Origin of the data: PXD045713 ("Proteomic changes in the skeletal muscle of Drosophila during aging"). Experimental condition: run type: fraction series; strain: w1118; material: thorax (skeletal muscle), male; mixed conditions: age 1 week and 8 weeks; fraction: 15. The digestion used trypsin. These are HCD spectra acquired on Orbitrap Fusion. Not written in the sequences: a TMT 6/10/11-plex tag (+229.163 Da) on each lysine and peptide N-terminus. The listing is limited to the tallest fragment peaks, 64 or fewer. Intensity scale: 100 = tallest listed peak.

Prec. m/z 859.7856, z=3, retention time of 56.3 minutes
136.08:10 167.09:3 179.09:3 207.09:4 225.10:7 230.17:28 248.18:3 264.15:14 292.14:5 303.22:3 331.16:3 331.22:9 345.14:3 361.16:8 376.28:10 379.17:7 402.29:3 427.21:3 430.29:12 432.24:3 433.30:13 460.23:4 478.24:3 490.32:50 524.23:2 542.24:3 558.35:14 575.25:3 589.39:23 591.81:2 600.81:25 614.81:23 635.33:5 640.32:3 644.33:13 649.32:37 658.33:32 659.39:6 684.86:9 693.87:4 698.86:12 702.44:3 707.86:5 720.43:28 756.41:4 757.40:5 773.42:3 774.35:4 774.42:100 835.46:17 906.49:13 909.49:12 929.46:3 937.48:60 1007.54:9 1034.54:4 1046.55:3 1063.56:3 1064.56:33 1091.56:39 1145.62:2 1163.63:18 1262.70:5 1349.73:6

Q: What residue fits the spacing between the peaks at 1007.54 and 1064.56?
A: It works out to 57.02, which fits glycine (G) (residue mass 57.02).

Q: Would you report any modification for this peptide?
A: No, none.

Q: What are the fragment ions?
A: y1 +K at 376.28, y2 +G at 433.30, y3 +G at 490.32, y4 +V at 589.39, y5 +M at 720.43, y6 +D at 835.46, y7 +A at 906.49, y8 +T at 1007.54, y9 +G at 1064.56, y10 +V at 1163.63, y11 +V at 1262.70, y12 +S at 1349.73, b1 +T at 331.22, b2 +V at 430.29, b3 +Q at 558.35, b4 +T at 659.39, b5 +D at 774.42, b6 +Y at 937.48, b7 +P at 1034.54, b8 +G at 1091.56, b9++ +H at 614.81, b10++ +S at 658.33, b11++ +V at 707.86, b12++ +V at 757.40, b16++ at 929.46, y9-H2O at 1046.55, y10-H2O at 1145.62, b5-H2O at 756.41, b10-H2O++ at 649.32, b11-H2O++ at 698.86, a1 at 303.22, a2 at 402.29, a6 at 909.49, a8 at 1063.56, int. HS-H2O at 207.09, int. HS at 225.10, int. PGH at 292.14, int. QTD at 345.14, int. PGHS at 379.17, int. PGHSV at 478.24, immonium Y at 136.08, whole tag at 230.17

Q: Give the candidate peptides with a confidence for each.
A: TVQTDYPGHSVVGTADMVGGK, 99%

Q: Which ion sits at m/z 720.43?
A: Ion: y5. m/z: 720.43. Corresponds to the last 5 residues (MVGGK), charge 1+.

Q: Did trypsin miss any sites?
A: Missed cleavages: none.

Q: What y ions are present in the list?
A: y1, y2, y3, y4, y5, y6, y7, y8, y9, y10, y11 and y12.